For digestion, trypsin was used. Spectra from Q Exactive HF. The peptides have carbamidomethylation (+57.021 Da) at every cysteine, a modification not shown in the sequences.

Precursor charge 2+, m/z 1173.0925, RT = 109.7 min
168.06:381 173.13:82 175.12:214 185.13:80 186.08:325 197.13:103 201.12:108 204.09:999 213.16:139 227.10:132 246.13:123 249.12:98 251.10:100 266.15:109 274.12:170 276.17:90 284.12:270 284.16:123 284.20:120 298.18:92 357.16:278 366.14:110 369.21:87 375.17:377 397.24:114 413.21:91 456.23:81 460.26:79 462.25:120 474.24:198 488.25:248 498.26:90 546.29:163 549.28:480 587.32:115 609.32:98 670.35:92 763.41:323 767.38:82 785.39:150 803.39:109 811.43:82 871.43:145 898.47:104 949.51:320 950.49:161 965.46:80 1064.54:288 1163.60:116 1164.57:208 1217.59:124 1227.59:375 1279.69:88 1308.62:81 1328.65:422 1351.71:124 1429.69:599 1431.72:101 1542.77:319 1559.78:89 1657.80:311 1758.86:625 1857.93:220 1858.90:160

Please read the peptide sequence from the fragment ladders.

From precursor m/z 1173.0925 and charge 2+, the neutral mass comes to 2344.170 Da.

y ladder from the C-terminus, baseline water + proton = 19.018:
y1 175.12: +156.10 = R
y2 276.17: +101.05 = T
y3 462.25: +186.08 = W
y4 549.28: +87.03 = S
y6 763.41: +214.13 = a gap that fits L/I + T (order open)
y8 949.51: +186.10 = a gap that fits S + V (order open)
y9 1064.54: +115.03 = D
y10 1227.59: +163.05 = Y
y11 1328.65: +101.06 = T
y12 1429.69: +101.04 = T
y13 1542.77: +113.08 = L/I
y14 1657.80: +115.03 = D
y15 1758.86: +101.06 = T
y16 1857.93: +99.07 = V
What remains between the final y ion and the whole peptide (MH+)? 487.25 = residues left unassigned

The b series goes from the N-terminus, and its starting value is a proton (1.007):
b? 375.17: +374.16 = residues left unassigned
b? 488.25: +113.08 = L/I
b? 587.32: +99.07 = V
b? 803.39: +216.07 = a gap that fits D + T, or E + S (order open)

Putting the steps together: [374.16]LVTDLTTYD[186.10][214.13]SWTR. This is not a full sequence. Read L as L or I.

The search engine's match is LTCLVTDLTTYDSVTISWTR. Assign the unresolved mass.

LTC[Carbamidomethyl] weighs 374.162, for the gap of 374.16.
SV weighs 186.100, for the gap of 186.10.
TI weighs 214.132, for the gap of 214.13.
Its calculated mass is 2344.162 Da, and the precursor gives 2344.170.

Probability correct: 99%
What each peak is:
m/z 173.13: internal VT-CO
m/z 175.12: y1
m/z 197.13: b2-H2O
m/z 201.12: internal VT
m/z 213.16: internal LV
m/z 246.13: internal CL-CO
m/z 274.12: internal CL
m/z 276.17: y2
m/z 357.16: b3-H2O
m/z 375.17: b3
m/z 460.26: a4
m/z 462.25: y3
m/z 474.24: internal TCLV
m/z 488.25: b4
m/z 549.28: y4
m/z 587.32: b5
m/z 670.35: b6-H2O
m/z 763.41: y6
m/z 785.39: b7-H2O
m/z 803.39: b7
m/z 871.43: y15-NH3++
m/z 898.47: b8-H2O
m/z 949.51: y8
m/z 1064.54: y9
m/z 1164.57: precursor-NH3++
m/z 1227.59: y10
m/z 1328.65: y11
m/z 1429.69: y12
m/z 1542.77: y13
m/z 1657.80: y14
m/z 1758.86: y15
m/z 1857.93: y16